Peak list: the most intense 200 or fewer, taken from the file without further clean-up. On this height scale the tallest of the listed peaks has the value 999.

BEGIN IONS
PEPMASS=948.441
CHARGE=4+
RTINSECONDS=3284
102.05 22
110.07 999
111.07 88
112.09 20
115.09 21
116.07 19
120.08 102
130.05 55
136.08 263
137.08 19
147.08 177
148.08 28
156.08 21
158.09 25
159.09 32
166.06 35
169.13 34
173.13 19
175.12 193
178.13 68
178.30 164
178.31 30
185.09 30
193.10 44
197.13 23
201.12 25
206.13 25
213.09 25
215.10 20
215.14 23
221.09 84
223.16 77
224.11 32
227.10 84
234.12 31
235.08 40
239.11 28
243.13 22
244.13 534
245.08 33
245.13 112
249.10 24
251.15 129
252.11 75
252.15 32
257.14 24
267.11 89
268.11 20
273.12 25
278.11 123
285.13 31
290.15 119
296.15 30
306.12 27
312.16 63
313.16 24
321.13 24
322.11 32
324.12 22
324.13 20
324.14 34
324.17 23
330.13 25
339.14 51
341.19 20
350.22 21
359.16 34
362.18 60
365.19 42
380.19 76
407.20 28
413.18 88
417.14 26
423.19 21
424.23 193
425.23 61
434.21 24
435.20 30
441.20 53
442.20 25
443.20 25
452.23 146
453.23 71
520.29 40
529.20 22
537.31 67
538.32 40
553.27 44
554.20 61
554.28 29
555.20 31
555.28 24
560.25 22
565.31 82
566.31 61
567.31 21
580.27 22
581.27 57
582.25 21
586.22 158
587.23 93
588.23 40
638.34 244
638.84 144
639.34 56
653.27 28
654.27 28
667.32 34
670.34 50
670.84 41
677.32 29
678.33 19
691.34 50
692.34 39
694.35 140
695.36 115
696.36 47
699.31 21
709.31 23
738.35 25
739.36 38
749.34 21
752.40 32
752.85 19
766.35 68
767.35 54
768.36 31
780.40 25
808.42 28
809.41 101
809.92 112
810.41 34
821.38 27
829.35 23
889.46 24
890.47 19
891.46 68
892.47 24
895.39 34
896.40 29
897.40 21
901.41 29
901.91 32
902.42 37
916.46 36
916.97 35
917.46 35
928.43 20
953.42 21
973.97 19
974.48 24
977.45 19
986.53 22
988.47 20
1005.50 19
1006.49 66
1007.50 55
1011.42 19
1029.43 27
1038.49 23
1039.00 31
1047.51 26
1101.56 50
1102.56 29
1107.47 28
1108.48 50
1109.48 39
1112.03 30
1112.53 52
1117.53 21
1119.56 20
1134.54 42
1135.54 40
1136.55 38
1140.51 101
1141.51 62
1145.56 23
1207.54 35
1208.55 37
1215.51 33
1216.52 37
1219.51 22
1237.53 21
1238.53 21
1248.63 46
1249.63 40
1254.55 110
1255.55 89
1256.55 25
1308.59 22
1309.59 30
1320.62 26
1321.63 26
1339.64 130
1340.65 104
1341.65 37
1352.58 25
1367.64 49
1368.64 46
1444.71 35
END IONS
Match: YGGYFPSRPDNIHFEDVDGVADIRDM(ox)LLYEDR, 90%
Chemical formula: C168H244N44O55S
Explained intensity: 36%
Cleavages seen: 13 of 31
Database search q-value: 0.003
From protein: Tyrosinase copper-binding domain-containing protein (O3P69_015327, A0AAW0T520)
Protein positions: 281-312
Species: Scylla paramamosain
Observed mass: 3789.735 Da
Order not shown by the fragments: Y1-G2, F5-R8, P9-D10, F14-D22, I23-M26, Y29-E30
Annotated peaks: [(102.05, "imm. E"), (110.07, "imm. H"), (111.07, "imm. H iso1"), (112.09, "imm. R-NH3"), (120.08, "imm. F"), (136.08, "imm. Y"), (137.08, "imm. Y iso1"), (158.09, "y1-NH3"), (175.12, "y1"), (193.10, "a2"), (221.09, "b2"), (273.12, "y2-NH3"), (278.11, "b3"), (290.15, "y2"), (330.13, "internal-DVD"), (341.19, "internal-PSR"), (365.19, "internal-NIH"), (529.20, "internal-HFED"), (553.27, "internal-PSRPD"), (554.28, "internal-PSRPD iso1"), (582.25, "y4"), (638.34, "y10-CH4SO^2"), (638.84, "y10-CH4SO^2 iso1"), (639.34, "y10-CH4SO^2 iso2"), (667.32, "internal-PSRPDN"), (670.34, "y10^2"), (670.84, "y10^2 iso1"), (677.32, "y5-H2O"), (678.33, "y5-H2O iso1"), (752.85, "b13^2"), (808.42, "y6"), (891.46, "y7-CH4SO"), (892.47, "y7-CH4SO iso1"), (928.43, "b8"), (1117.53, "y28^3"), (1140.51, "b10"), (1141.51, "b10 iso1"), (1237.53, "b11-NH3"), (1238.53, "b11-NH3 iso1"), (1254.55, "b11"), (1255.55, "b11 iso1"), (1256.55, "b11 iso2"), (1339.64, "a12"), (1340.65, "a12 iso1"), (1341.65, "a12 iso2"), (1367.64, "b12"), (1368.64, "b12 iso1")]

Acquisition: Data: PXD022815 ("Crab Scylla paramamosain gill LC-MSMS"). Species of origin: Scylla paramamosain. Proteins were subjected to digestion with trypsin. How were the spectra acquired? On Orbitrap Fusion Lumos, using HCD.